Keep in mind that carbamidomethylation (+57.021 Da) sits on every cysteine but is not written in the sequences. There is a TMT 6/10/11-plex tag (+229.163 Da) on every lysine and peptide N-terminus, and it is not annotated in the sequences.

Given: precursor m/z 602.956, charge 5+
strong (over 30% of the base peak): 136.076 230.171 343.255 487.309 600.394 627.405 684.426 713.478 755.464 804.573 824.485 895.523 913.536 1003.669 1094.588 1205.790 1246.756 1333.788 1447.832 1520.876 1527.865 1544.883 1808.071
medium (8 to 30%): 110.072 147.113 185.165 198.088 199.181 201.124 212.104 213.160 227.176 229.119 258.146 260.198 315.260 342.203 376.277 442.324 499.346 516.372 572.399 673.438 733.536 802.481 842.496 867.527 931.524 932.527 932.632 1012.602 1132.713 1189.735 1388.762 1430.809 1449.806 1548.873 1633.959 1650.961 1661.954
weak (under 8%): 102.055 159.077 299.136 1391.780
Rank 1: LVGQGASAVLLDLPNSGGEAQAKK - 99%
Chemical formula: C124[13C]12H231N32[15N]3O40
Matched intensity: 60%
Protein match: 3-hydroxyacyl-CoA dehydrogenase type-2 (HSD17B10, Q99714)
Protein's organism: Homo sapiens
Order taken from the database: L10-L13
Peak annotations: 376.277 [y1]; 733.536 [y2]; 804.573 [y3]; 932.632 [y4]; 1003.669 [y5]; 1132.713 [y6]; 1189.735 [y7]; 1246.756 [y8]; 1333.788 [y9]; 1447.832 [y10]; 1544.883 [y11]; 343.255 [b1]; 442.324 [b2]; 499.346 [b3]; 627.405 [b4]; 684.426 [b5]; 755.464 [b6]; 842.496 [b7]; 913.536 [b8]; 1012.602 [b9]; 1430.809 [y10-NH3]; 1527.865 [y11-NH3]; 824.485 [b7-H2O]; 895.523 [b8-H2O]; 315.260 [a1]; 159.077 [int AS]; 185.165 [int VL-CO]; 199.181 [int LL-CO]; 201.124 [int LD-CO]; 212.104 [int PN]; 213.160 [int VL]; 227.176 [int LL]; 229.119 [int LD]; 258.146 [int SAV]; 299.136 [int PNS]; 342.203 [int LLD]; 102.055 [immonium E]; 230.171 [cleaved tag]

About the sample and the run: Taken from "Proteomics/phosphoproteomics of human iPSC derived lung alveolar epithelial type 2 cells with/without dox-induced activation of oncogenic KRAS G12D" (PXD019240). Organism of origin: Homo sapiens. Sample details: strain: iPSC line with NKX2-1 GFP and SFTPC tdTomato reporters; material: iPSC-derived alveolar epithelial type 2 cells; genotype: doxycycline-inducible KRAS G12D in AAVS1; extract: whole proteome; tmt mix: doxycycline vs vehicle. Peptides were produced with trypsin as the protease. Tandem mass spectra were obtained on Q Exactive HF-X. Fragment m/z values are singly charged equivalents where a charge could be assigned, and as recorded otherwise.